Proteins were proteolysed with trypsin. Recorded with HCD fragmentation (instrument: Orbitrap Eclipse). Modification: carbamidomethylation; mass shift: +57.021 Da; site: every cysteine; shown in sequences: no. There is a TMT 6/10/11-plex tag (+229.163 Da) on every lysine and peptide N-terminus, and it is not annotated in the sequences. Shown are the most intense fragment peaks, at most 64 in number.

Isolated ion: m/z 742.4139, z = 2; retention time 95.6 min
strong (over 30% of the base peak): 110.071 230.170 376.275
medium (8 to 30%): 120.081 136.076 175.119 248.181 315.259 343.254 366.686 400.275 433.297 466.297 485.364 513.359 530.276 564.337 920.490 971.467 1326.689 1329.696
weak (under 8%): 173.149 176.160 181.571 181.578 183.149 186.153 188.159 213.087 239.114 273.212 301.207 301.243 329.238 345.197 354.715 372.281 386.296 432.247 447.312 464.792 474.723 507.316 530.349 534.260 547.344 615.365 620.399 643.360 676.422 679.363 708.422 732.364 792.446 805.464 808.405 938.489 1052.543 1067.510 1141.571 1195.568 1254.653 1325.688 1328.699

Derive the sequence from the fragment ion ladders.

Given a precursor m/z of 742.4139 and a charge of 2+, the neutral mass equals 1482.813 Da.

The y ions, taken from the C-terminus, build up from water plus a proton (19.018):
y1 376.275: +357.257 = K(+229.16)
y2 433.297: +57.022 = G
y3 564.337: +131.040 = M
y4 679.363: +115.026 = D
y5 808.405: +129.042 = E
y6 971.467: +163.062 = Y
y8 1141.571: +170.104 = a gap that fits A + V, or G + L/I (order open)
MH+ minus the last y ion: 342.25 = L/I with the terminal +229.16

Reading the b ions from the N-terminus, with a proton (1.007) as the start:
b1 343.254: +342.247 = L/I with the terminal +229.16
b2 400.275: +57.021 = G
b3 513.359: +113.084 = L/I
b4 676.422: +163.063 = Y
b5 805.464: +129.042 = E
b6 920.490: +115.026 = D
Gap between the last b ion and the whole peptide (MH+, less water): 545.32 = residues not identified by this step

Matched to LGIYEDMGK, 1482.816 Da calc. The mass differences alone cannot distinguish L from I.

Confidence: 99%
Peaks accounted for: imm Y (136.076); cleaved tag (230.170); a1 (315.259); b1 (343.254); a2 (372.281); y1 (376.275); b2 (400.275); y2 (433.297); a3 (485.364); b3 (513.359); y3 (564.337); b4 (676.422); y4 (679.363); b5 (805.464); y5 (808.405); b6 (920.490); y6 (971.467); y8 (1141.571)